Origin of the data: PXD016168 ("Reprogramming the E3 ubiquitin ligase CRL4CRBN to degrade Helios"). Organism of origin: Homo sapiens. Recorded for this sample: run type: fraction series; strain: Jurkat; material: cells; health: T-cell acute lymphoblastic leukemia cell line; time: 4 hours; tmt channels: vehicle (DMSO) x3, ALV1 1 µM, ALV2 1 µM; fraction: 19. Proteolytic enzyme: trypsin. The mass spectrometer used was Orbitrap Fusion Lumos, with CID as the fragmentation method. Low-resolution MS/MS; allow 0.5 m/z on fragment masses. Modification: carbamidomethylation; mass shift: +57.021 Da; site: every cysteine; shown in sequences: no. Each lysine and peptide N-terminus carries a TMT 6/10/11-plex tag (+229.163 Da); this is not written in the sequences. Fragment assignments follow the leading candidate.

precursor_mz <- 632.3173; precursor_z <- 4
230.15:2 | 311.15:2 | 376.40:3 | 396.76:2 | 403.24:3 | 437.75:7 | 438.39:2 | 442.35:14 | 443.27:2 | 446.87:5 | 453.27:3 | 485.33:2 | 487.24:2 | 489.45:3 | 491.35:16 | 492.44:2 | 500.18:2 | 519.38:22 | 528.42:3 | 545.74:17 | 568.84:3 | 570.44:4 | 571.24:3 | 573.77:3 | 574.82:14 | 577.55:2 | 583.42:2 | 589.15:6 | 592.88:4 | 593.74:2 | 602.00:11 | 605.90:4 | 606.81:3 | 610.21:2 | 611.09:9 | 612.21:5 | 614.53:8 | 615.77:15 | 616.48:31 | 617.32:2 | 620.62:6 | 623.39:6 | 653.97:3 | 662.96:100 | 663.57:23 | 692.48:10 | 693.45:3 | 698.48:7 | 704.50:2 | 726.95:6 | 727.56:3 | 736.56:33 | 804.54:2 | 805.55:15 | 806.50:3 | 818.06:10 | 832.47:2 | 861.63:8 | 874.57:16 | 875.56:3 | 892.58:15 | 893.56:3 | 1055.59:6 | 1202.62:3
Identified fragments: y(1)+ (376.40), y(6)++ (489.45), y(9)++ (662.96), y(9)+++ (442.35), y(10)++ (736.56), y(10)+++ (491.35), y(11)++ (818.06), y(11)+++ (545.74), y(12)++ (861.63), y(12)+++ (574.82), b(4)+ (692.48), b(5)+ (805.55), b(6)+ (892.58), b(7)+ (1055.59), b(8)+ (1202.62), b(8)++ (602.00), b(6)-H2O+ (874.57), b(8)-H2O++ (592.88), b(4)+ iso1 (693.45), b(5)+ iso1 (806.50), b(6)-H2O+ iso1 (875.56), b(6)+ iso1 (893.56)
Candidate peptides:
1) YPSDISYM(ox)PSYHAHQQK | 0.99
Modifications: oxidation on M8 | Elemental formula: C108[13C]8H170N26[15N]2O33S | Precursor mass error: -0.6 ppm | Matched intensity: 58% | Bonds covered: 7 of 16 | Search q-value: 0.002 | Protein's organism: Homo sapiens | Observed mass: 2525.240 Da | Stretches of unproven order: Y1-D4, P9-Y11, H12-Q16